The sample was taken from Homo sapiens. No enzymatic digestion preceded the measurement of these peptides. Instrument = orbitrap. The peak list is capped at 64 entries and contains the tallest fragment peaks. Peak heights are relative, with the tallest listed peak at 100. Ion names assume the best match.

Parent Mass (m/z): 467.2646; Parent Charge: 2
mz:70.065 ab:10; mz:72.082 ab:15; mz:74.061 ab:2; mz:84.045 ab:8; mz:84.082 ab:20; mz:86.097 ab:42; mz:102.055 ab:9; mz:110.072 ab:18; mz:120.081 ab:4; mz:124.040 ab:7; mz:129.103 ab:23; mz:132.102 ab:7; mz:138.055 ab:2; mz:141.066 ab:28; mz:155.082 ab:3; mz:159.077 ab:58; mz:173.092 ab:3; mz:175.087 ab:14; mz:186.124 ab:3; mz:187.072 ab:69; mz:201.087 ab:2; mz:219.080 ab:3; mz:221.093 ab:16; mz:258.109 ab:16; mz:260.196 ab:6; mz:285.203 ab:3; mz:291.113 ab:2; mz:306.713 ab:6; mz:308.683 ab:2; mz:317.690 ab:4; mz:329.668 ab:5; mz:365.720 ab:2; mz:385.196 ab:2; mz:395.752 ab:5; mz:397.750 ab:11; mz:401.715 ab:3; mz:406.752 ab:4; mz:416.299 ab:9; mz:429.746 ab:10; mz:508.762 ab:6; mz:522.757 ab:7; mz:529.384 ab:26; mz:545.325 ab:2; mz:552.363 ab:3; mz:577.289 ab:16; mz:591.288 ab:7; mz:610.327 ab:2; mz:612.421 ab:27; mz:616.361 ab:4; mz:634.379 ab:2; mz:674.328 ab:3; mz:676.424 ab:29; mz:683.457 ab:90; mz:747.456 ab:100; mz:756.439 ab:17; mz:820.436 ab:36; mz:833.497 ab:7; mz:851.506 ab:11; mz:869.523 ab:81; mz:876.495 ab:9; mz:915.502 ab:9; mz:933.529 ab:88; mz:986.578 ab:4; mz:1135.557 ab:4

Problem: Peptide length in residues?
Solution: 8 amino acid residues.

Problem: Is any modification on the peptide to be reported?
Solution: Yes, this peptide has oxidation on M4.

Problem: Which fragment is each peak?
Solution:
- 132.102: y1 +I
- 260.196: y2 +K
- 416.299: y3 +R
- 529.384: y4 +L
- 676.424: y5 +M[Oxidation]
- 747.456: y6 +A
- 876.495: y7 +E
- 187.072: b2 +GE
- 258.109: b3 +A
- 674.328: b6 +M[Oxidation]LR
- 401.715: b7 2+ +K
- 612.421: y5-CH4SO
- 683.457: y6-CH4SO
- 365.720: y6-NH3 2+
- 429.746: y7-H2O 2+
- 159.077: a2
- 545.325: M[Oxidation]LRK internal
- 84.045: immonium E-H2O
- 84.082: immonium K-NH3
- 86.097: immonium L/I
- 102.055: immonium E

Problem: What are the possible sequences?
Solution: GEAM[Oxidation]LRKI
Match confidence: 0.99